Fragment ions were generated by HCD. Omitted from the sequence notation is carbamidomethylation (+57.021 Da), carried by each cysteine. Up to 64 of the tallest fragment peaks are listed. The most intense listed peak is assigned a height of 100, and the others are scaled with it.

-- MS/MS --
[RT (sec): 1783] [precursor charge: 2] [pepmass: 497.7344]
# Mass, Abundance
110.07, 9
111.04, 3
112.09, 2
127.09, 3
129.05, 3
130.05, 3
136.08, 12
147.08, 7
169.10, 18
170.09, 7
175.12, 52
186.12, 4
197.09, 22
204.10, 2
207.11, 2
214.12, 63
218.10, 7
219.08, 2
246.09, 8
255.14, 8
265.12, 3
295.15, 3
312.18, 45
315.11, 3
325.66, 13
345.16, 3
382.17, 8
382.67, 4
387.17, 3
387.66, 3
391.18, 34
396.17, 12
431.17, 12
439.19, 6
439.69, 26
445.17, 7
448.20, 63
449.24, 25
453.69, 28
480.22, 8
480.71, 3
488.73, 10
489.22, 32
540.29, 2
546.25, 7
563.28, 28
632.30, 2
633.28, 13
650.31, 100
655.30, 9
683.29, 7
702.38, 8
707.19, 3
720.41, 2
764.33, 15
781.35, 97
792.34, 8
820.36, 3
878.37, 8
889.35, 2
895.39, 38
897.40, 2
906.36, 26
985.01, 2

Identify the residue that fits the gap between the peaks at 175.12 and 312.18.
The difference is 137.06, which corresponds to histidine (H), residue mass 137.06.

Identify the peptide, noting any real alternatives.
VNMSNHHR (prob. 99%)

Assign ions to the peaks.
110.07 -> immonium H, 112.09 -> immonium R-NH3, 175.12 -> y1, 186.12 -> a2, 197.09 -> b2-NH3, 214.12 -> b2, 218.10 -> internal-NM-CO, 219.08 -> internal-MS, 246.09 -> internal-NM, 295.15 -> y2-NH3, 312.18 -> y2, 325.66 -> y5²⁺, 345.16 -> b3, 382.17 -> y6-H2O²⁺, 382.67 -> y6-NH3²⁺, 391.18 -> y6²⁺, 439.19 -> y7-H2O²⁺, 439.69 -> y7-NH3²⁺, 448.20 -> y7²⁺, 449.24 -> y3, 488.73 -> precursor-H2O²⁺, 489.22 -> precursor-NH3²⁺, 546.25 -> y4-NH3, 563.28 -> y4, 632.30 -> y5-H2O, 633.28 -> y5-NH3, 650.31 -> y5, 655.30 -> a6, 683.29 -> b6, 764.33 -> y6-NH3, 781.35 -> y6, 878.37 -> y7-NH3, 895.39 -> y7

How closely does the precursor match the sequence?
Taking 497.7354 as the calculated m/z, the error equals -2.0 ppm.

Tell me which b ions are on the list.
b2, b3 and b6.

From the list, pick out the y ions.
y1, y2, y3, y4, y5, y6 and y7.